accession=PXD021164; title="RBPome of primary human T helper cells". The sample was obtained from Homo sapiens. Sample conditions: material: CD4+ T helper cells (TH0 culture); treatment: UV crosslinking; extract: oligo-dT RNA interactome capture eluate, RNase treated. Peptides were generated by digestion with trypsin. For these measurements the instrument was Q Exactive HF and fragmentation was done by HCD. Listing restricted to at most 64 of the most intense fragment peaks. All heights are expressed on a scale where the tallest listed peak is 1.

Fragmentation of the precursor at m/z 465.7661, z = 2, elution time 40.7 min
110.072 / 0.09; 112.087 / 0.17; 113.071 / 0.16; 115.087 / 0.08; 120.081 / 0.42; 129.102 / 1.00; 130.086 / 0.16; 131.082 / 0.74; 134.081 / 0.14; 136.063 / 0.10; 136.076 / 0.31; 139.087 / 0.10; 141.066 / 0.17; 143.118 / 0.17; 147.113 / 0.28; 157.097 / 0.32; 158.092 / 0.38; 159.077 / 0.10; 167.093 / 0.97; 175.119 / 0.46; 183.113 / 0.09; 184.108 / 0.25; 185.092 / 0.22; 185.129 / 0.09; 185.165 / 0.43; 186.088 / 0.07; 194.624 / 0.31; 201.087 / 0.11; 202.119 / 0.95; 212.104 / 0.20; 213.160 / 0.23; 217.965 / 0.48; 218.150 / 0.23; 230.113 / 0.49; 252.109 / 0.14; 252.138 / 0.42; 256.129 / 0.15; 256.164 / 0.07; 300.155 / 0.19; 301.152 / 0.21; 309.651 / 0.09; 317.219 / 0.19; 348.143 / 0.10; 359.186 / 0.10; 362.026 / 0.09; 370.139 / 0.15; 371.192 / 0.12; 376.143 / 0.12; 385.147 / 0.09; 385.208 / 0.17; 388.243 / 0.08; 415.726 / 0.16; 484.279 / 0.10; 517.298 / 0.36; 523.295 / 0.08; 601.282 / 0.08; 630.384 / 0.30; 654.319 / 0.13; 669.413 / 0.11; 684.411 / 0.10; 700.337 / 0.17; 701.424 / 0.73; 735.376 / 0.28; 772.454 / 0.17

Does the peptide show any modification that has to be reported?
Yes. To be listed: carbamidomethylation on the N-terminus.

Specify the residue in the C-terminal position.
Lysine, i.e. K.

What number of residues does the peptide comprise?
9 residues in total.

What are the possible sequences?
(+57.02)-TAAIAEVAK, 85%; else other, 15%

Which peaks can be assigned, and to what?
147.113 y1, 218.150 y2, 317.219 y3, 517.298 y5, 630.384 y6, 701.424 y7, 772.454 y8, 159.077 b1, 230.113 b2, 301.152 b3, 129.102 y1-H2O, 130.086 y1-NH3, 212.104 b2-H2O, 131.082 a1, 202.119 a2, 256.164 int. AAI, 300.155 int. AEV, 371.192 int. AEVA, 385.208 int. AIAE